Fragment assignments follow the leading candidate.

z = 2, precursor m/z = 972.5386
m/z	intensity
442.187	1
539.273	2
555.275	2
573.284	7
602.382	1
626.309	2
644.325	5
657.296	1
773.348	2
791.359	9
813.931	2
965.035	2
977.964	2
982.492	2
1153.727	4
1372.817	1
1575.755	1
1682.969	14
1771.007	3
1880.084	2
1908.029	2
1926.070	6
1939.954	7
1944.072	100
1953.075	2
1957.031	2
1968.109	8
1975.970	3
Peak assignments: 442.187 (b5-18), 555.275 (b6-18), 573.284 (b6), 602.382 (y6), 626.309 (b7-18), 644.325 (b7), 773.348 (b8-18), 791.359 (b8), 1153.727 (y11), 1682.969 (y16), 1944.072 (parent)
Candidate: SSSPTIAM(ox)PVLLEALALSK
Confidence in the match: 90%
Modified residues: oxidation on M8 | Precursor error: -1.2 ppm | Taxon: Mus musculus | Observed mass: 1943.063 Da

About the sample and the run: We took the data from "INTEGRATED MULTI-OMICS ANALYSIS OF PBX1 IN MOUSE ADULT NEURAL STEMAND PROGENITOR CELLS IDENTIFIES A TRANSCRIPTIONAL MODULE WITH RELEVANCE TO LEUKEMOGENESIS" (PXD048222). Origin (species): Mus musculus. The peptides come from proteins digested with trypsin. Recorded on timsTOF Pro 2. Fragments with a clear isotope pattern were recalculated as singly charged ions.